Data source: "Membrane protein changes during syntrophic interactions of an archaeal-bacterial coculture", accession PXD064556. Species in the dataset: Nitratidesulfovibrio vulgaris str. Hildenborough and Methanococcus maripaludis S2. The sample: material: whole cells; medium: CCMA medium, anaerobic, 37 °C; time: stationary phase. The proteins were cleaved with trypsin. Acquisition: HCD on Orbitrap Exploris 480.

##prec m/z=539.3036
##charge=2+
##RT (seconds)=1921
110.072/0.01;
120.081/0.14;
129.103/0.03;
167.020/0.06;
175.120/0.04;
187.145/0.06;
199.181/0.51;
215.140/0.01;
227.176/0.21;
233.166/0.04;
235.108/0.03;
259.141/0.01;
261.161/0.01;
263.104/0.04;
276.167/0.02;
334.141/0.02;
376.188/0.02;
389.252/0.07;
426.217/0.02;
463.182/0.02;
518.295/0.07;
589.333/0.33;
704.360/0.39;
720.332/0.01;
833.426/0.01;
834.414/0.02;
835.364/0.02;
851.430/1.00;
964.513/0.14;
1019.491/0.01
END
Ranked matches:
  LLFDAELTR, 99%
Modifications: none
Monoisotopic mass: 1076.5866 Da
Matched intensity: 95%
Bonds covered: 8 of 8
Source protein: DNA-binding domain, excisionase family (DVU_3193, Q725M0)
Species: Nitratidesulfovibrio vulgaris
Residues the ladder does not order: none
Fragment matches:
120.081 → immonium F
175.120 → y1
187.145 → int. LT-CO
199.181 → a2
215.140 → int. LT
227.176 → b2
233.166 → int. LF-CO
235.108 → int. FD-CO
259.141 → y2-NH3
261.161 → int. LF
263.104 → int. FD
276.167 → y2
334.141 → int. FDA
376.188 → int. LFD
389.252 → y3
426.217 → y7^2
463.182 → int. FDAE
518.295 → y4
589.333 → y5
704.360 → y6
833.426 → y7-H2O
851.430 → y7
964.513 → y8